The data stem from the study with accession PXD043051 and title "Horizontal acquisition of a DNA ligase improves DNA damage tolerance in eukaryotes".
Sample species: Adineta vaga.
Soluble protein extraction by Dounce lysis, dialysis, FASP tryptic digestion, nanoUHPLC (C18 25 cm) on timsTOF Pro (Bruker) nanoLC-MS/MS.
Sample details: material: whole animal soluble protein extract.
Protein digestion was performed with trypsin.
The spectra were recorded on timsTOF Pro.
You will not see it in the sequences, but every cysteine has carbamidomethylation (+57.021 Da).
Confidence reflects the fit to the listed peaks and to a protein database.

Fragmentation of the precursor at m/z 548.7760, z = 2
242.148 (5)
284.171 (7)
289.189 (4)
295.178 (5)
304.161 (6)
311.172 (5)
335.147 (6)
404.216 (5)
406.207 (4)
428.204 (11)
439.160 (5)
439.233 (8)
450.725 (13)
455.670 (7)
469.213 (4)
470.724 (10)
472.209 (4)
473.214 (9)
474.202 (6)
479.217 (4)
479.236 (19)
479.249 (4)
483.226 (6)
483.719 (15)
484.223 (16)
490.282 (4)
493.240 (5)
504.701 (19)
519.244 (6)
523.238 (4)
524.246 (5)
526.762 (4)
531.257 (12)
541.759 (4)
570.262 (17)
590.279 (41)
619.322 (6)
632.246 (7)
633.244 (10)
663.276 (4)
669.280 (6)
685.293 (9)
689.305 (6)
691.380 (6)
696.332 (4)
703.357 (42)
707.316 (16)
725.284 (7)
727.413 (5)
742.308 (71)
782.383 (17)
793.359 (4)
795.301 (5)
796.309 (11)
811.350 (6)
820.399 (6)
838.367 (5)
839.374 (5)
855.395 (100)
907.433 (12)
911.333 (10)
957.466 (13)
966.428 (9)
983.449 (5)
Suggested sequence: LQLGDEHER, probability 0.99
Modified residues: none
Calculated mass: 1095.5309 Da
Share of listed intensity explained: 41%
Bonds covered: 6 of 8
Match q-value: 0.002
Observed mass: 1095.537 Da
Stretches of unproven order: E6-H7, E8-R9
Ion assignments: [(304.161, "y2"), (570.262, "y4"), (685.293, "y5"), (742.308, "y6"), (855.395, "y7"), (428.204, "y7^2"), (983.449, "y8"), (242.148, "b2"), (725.284, "y6-17"), (838.367, "y7-17"), (966.428, "y8-17"), (483.226, "y8-18^2"), (483.719, "y8-17^2"), (439.160, "int GDEH"), (484.223, "y8-17^2 iso1"), (839.374, "y7-17 iso1")]